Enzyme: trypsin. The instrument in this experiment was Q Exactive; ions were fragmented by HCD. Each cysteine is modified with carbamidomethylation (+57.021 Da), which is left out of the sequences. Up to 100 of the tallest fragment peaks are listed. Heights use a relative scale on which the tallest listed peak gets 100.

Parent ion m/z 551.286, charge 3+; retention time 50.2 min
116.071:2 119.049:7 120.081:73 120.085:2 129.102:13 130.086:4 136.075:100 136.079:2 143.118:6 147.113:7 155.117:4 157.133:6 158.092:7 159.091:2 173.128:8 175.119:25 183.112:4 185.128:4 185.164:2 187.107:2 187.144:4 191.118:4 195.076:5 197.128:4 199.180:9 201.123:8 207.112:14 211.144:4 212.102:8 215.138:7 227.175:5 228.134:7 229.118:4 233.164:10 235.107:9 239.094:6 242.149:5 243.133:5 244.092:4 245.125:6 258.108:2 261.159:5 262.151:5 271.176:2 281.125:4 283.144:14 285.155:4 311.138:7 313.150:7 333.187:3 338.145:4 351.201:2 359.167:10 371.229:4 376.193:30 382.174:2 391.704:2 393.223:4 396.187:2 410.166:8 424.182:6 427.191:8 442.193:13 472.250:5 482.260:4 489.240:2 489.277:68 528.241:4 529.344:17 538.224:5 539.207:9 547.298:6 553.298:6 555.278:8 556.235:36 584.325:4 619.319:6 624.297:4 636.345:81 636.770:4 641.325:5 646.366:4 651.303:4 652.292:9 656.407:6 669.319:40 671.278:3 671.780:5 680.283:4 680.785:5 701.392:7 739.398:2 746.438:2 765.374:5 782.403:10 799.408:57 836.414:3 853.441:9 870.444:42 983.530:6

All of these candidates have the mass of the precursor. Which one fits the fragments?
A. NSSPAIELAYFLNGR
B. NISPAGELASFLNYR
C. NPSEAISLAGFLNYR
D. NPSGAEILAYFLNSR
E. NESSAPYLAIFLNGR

Candidate D. b and y ions matched: 1 for A, 8 for B, 2 for C, 14 for D and 2 for E.

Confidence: almost certain
Labelled peaks:
120.081,Imm-F
136.075,Imm-Y
157.133,internal-LA-CO
158.092,y1-NH3
175.119,y1
185.128,internal-LA
195.076,b2-NH3
199.180,internal-IL-CO
207.112,internal-AY-CO
212.102,b2
215.138,internal-EI-CO
227.175,internal-IL
228.134,internal-LN
233.164,internal-FL-CO
235.107,internal-AY
243.133,internal-EI
245.125,y2-NH3
258.108,internal-GAE
261.159,internal-FL
262.151,y2
281.125,b3-H2O
283.144,internal-YF-CO
311.138,internal-YF
313.150,internal-PSGA
338.145,b4-H2O
359.167,y3-NH3
376.193,y3
382.174,internal-AYF
410.166,b5-NH3
427.191,b5
442.193,internal-PSGAE
472.250,y4-NH3
489.277,y4
528.241,a6
538.224,b6-H2O
539.207,b6-NH3
555.278,internal-PSGAEI
556.235,b6
619.319,y5-NH3
636.345,y5
641.325,a7
651.303,b7-H2O
652.292,b7-NH3
669.319,b7
765.374,b8-NH3
782.403,b8
799.408,y6
836.414,b9-NH3
853.441,b9
870.444,y7
983.530,y8